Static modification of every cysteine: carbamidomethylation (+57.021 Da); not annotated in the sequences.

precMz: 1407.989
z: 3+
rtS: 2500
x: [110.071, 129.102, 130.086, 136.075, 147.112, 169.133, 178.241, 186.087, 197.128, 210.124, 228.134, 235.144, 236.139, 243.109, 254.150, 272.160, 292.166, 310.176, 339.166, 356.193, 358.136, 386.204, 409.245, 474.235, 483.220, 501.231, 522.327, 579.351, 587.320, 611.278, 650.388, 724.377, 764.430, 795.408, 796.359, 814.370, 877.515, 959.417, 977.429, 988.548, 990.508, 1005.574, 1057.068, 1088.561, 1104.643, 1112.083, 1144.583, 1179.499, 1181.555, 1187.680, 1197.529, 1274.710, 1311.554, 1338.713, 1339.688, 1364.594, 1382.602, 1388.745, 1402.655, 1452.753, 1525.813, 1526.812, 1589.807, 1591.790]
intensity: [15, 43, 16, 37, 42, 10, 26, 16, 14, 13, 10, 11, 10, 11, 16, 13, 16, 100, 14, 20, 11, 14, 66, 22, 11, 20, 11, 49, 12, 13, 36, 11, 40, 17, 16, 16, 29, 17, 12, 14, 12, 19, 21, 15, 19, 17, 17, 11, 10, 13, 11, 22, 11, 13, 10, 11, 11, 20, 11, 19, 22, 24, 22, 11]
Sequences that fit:
* (ac)-TKNDGAGQYGYNAYSNGDQPVYNIHNSM(ox)VQLNAGIVYK, 0.80
* TK(ac)NDGAGQYGYNAYSNGDQPVYNIHNSM(ox)VQLNAGIVYK, 0.10
Positional isomers that this scan does not fully resolve.
Measured neutral mass: 4220.945 Da
Assignments, taking the likeliest candidate: 110.071: Imm-H, 129.102: y(1)-H2O, 130.086: y(1)-NH3, 136.075: Imm-Y, 147.112: y(1), 169.133: int(PV-CO), 186.087: int(GQ), 197.128: int(PV), 228.134: int(NI), 243.109: int(NAG), 254.150: b(2)-H2O, 272.160: b(2), 292.166: y(2)-H2O, 310.176: y(2), 356.193: int(QLN), 358.136: int(NDGA), 386.204: b(3), 409.245: y(3), 474.235: int(PVYN), 483.220: b(4)-H2O, 501.231: b(4), 522.327: y(4), 579.351: y(5), 587.320: int(PVYNI), 611.278: b(6)-H2O, 650.388: y(6), 724.377: int(PVYNIH), 764.430: y(7), 795.408: y(14)++, 796.359: b(8)-H2O, 814.370: b(8), 877.515: y(8), 959.417: b(9)-H2O, 977.429: b(9), 988.548: y(9)-NH3, 990.508: y(17)++, 1005.574: y(9), 1088.561: y(19)++, 1104.643: y(10), 1179.499: b(11)-H2O, 1187.680: y(11)-CH4SO, 1274.710: y(12)-CH4SO, 1311.554: b(12), 1338.713: y(12), 1364.594: b(13)-H2O, 1382.602: b(13), 1452.753: y(13), 1525.813: y(14)-CH4SO, 1526.812: y(14)-CH4SO 13C, 1589.807: y(14)

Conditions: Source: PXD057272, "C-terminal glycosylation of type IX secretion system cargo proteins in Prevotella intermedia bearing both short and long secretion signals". Species sampled: Prevotella intermedia ATCC 25611 = DSM 20706. The sample: strain: ATCC 25611; medium: brain-heart infusion and tryptic soy broth with hemin, vitamin K and cysteine; time: 24 h growth. Protease for the digest: trypsin. Instrument | Orbitrap Fusion Lumos.